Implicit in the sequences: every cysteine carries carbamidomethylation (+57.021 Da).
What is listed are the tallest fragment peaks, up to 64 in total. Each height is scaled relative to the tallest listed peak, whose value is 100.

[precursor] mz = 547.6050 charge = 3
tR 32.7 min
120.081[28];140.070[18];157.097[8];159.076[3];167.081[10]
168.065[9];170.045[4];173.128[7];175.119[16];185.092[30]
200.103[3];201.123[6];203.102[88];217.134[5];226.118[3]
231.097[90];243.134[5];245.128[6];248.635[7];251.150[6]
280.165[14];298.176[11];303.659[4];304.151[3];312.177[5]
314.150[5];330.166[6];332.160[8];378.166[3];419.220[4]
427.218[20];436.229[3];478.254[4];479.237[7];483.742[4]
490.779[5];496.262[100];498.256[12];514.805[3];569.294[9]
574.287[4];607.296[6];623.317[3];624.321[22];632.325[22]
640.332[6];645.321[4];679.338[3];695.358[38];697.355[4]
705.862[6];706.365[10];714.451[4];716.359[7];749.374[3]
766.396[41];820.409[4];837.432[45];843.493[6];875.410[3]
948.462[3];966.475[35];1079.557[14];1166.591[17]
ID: TEFPSLEAAAQPSHR, probability 0.99
Modifications: none
Calculated monoisotopic mass: 1639.7954 Da
Precursor error: -1.4 ppm
Share of listed intensity explained: 90%
Observed mass: 1639.793 Da
Order not shown by the fragments: T1-E2, P12-S13
Marked peaks: 175.119 -> y1+, 312.177 -> y2+, 496.262 -> y4+, 248.635 -> y4++, 624.321 -> y5+, 695.358 -> y6+, 766.396 -> y7+, 837.432 -> y8+, 419.220 -> y8++, 966.475 -> y9+, 483.742 -> y9++, 1079.557 -> y10+, 1166.591 -> y11+, 632.325 -> y12++, 705.862 -> y13++, 231.097 -> b2+, 378.166 -> b3+, 875.410 -> b8+, 478.254 -> y4-H2O+, 479.237 -> y4-NH3+, 607.296 -> y5-NH3+, 303.659 -> y5-H2O++, 304.151 -> y5-NH3++, 749.374 -> y7-NH3+, 820.409 -> y8-NH3+, 948.462 -> y9-H2O+, 623.317 -> y12-H2O++, 203.102 -> a2+, 157.097 -> internal PS-CO, 167.081 -> internal PS-H2O, 173.128 -> internal SL-CO, 185.092 -> internal PS, 200.103 -> internal AQ, 201.123 -> internal SL, 217.134 -> internal FP-CO, 226.118 -> internal QP, 243.134 -> internal LE, 245.128 -> internal FP, 280.165 -> internal PSL-H2O, 298.176 -> internal PSL, 314.150 -> internal FPS-H2O, 330.166 -> internal SLE, 332.160 -> internal FPS, 427.218 -> internal PSLE, 498.256 -> internal PSLEA, 569.294 -> internal PSLEAA, 120.081 -> F immonium, 706.365 -> y13++ 13C

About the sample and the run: Digestion of the proteins employed trypsin. Data acquired on Orbitrap Fusion.